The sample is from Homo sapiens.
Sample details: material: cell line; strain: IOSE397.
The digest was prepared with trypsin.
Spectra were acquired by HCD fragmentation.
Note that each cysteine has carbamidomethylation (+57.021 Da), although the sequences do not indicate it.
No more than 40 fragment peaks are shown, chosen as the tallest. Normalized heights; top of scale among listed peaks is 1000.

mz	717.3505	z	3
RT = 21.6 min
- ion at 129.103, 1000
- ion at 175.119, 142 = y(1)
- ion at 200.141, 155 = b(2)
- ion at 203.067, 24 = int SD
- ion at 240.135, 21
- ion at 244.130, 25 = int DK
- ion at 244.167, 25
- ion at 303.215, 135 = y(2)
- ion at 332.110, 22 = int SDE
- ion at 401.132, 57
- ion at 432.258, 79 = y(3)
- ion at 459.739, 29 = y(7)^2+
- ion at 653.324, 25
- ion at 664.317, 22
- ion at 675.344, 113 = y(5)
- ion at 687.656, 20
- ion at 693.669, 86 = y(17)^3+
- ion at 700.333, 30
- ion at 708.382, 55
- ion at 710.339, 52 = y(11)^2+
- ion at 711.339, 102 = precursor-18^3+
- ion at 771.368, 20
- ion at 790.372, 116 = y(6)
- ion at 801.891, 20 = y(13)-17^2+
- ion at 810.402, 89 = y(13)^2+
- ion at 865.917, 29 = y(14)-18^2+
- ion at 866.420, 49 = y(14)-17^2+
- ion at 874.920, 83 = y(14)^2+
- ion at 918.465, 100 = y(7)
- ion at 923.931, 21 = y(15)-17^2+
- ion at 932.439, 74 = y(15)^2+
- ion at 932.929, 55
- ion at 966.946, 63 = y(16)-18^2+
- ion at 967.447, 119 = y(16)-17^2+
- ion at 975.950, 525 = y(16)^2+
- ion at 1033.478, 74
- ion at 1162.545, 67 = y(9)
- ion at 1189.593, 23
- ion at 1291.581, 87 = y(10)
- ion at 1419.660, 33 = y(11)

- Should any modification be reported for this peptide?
  No modifications to list.

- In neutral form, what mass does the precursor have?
  2149.030 Da, found by subtracting 1.00728 from the m/z and multiplying the difference by 3.

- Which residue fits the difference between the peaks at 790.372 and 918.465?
  A gap of 128.093 fits lysine (K), residue mass 128.095.

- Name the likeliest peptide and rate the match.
  AKSDESIKEEDKDQDEKR (prob. 99%)